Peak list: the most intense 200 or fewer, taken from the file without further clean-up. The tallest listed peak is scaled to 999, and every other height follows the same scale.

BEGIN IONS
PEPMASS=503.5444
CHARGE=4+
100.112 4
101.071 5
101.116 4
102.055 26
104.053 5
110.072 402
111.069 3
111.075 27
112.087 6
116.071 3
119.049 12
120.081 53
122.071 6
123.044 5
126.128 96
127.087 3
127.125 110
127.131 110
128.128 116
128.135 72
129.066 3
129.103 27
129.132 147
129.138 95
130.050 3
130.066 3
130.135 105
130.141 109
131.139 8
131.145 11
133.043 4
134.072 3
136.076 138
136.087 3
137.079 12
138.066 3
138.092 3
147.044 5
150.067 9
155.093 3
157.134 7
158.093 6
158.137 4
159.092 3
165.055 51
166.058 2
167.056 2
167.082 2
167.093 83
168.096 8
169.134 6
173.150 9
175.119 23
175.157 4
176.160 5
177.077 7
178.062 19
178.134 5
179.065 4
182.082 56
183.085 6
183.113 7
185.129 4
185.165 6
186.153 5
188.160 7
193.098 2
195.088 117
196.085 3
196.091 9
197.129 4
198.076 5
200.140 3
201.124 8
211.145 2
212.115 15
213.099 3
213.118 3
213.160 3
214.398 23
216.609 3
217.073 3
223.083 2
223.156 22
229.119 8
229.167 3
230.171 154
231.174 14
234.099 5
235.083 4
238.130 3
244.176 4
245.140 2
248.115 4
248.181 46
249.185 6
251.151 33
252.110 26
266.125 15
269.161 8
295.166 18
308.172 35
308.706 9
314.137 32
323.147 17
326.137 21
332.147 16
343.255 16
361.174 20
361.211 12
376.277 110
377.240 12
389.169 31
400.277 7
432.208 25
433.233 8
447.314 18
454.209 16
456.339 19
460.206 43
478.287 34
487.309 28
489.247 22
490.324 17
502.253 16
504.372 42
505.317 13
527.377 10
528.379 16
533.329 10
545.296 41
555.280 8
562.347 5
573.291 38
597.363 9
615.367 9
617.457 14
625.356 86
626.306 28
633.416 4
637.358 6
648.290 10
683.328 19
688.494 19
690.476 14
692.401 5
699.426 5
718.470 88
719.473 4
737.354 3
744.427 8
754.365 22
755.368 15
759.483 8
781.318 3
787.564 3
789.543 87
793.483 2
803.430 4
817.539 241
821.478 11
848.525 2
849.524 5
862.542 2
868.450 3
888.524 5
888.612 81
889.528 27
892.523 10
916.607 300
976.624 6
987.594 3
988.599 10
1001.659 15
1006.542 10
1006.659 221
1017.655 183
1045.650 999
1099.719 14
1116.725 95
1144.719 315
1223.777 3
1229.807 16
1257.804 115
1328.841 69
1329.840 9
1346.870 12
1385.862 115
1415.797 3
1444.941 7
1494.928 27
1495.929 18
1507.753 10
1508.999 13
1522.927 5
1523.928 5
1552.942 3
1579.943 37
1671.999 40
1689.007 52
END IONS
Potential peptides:
* [TMT6plex]-MK[TMT6plex]VVEVLAGHGHLY (secure, 99%)
Modified residues: a TMT 6/10/11-plex tag on the N-terminus and a TMT 6/10/11-plex tag on K2 | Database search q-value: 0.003 | Source protein: Fatty acid synthase (FASN, P49327) | Position in protein: 1240-1253 | Taxon: Homo sapiens | Termini: one end was not made by the enzyme | Residues the ladder does not order: none
Annotated peaks:
* 182.082 = y1+ +Y
* 295.166 = y2+ +L
* 489.247 = y4+ +GH
* 626.306 = y5+ +H
* 683.328 = y6+ +G
* 754.365 = y7+ +A
* 361.211 = b1+ +[TMT6plex]-M
* 718.470 = b2+ +K[TMT6plex]
* 817.539 = b3+ +V
* 916.607 = b4+ +V
* 1045.650 = b5+ +E
* 1144.719 = b6+ +V
* 1257.804 = b7+ +L
* 1328.841 = b8+ +A
* 1385.862 = b9+ +G
* 1522.927 = b10+ +H
* 1579.943 = b11+ +G
* 690.476 = a2+
* 789.543 = a3+
* 888.612 = a4+
* 1017.655 = a5+
* 1116.725 = a6+
* 1229.807 = a7+
* 1494.928 = a10+
* 101.071 = int. AG-CO
* 129.066 = int. AG
* 157.134 = int. LA-CO
* 167.093 = int. GH-CO
* 185.129 = int. LA
* 185.165 = int. VL-CO
* 195.088 = int. GH
* 201.124 = int. VE-CO
* 213.160 = int. VL
* 223.156 = int. HL-CO
* 229.119 = int. VE
* 251.151 = int. HL
* 252.110 = int. GHG
* 266.125 = int. AGH
* 308.172 = int. GHL
* 323.147 = int. AGHG
* 332.147 = int. HGH
* 389.169 = int. GHGH
* 102.055 = imm E
* 104.053 = imm M
* 110.072 = imm H
* 136.076 = imm Y
* 230.171 = cleaved tag
* 126.128 = reporter ion
* 127.125 = reporter ion
* 127.131 = reporter ion
* 128.128 = reporter ion
* 128.135 = reporter ion
* 129.132 = reporter ion
* 129.138 = reporter ion
* 130.135 = reporter ion
* 130.141 = reporter ion
* 131.139 = reporter ion
* 131.145 = reporter ion
* 111.075 = imm H isotope
* 137.079 = imm Y isotope
* 168.096 = int. GH-CO isotope
* 183.085 = y1+ isotope
* 196.091 = int. GH isotope
* 231.174 = cleaved tag isotope
* 719.473 = b2+ isotope
* 755.368 = y7+ isotope
* 1329.840 = b8+ isotope
* 1495.929 = a10+ isotope
* 1523.928 = b10+ isotope

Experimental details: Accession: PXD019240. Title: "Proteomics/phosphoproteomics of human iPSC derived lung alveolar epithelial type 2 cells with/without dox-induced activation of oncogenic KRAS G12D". The biological source of the sample is Homo sapiens. Sample conditions: strain: iPSC line with NKX2-1 GFP and SFTPC tdTomato reporters; material: iPSC-derived alveolar epithelial type 2 cells; genotype: doxycycline-inducible KRAS G12D in AAVS1; extract: whole proteome; tmt mix: doxycycline vs vehicle. The proteins were cleaved with trypsin. The data come from Q Exactive HF-X. Charge deconvolution was applied to those fragments whose charge was readable.